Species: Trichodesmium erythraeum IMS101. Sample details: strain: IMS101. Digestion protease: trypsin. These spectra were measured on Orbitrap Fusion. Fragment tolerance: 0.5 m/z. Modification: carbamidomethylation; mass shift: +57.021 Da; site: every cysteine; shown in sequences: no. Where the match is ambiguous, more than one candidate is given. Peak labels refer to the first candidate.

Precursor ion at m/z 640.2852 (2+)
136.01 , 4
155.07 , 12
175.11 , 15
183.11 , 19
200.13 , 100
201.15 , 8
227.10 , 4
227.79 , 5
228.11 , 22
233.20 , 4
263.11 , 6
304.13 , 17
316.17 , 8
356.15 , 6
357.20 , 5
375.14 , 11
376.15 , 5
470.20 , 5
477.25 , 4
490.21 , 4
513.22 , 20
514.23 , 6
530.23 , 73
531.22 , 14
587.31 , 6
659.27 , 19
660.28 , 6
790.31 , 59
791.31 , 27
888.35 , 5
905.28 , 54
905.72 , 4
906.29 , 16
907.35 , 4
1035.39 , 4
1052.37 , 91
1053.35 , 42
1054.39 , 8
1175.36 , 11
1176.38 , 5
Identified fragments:
mz,ion
175.11,y1
304.13,y2
530.23,y4
659.27,y5
790.31,y6
905.28,y7
1052.37,y8
228.11,b2
375.14,b3
490.21,b4
513.22,y4-NH3
888.35,y7-NH3
1035.39,y8-NH3
200.13,a2
514.23,y4-NH3 iso1
531.22,y4 iso1
660.28,y5 iso1
791.31,y6 iso1
1053.35,y8 iso1
Ranking:
  NLFDMEPEER: secure
PTMs: none | Monoisotopic mass: 1278.5551 Da | Error: +0.6 ppm | Share of listed intensity explained: 80% | Source protein: FeS assembly ATPase SufC (Tery_4356, Q10WM6) | Residues: 85-94 | Species: Trichodesmium erythraeum | Order not shown by the fragments: N1-L2, P7-E8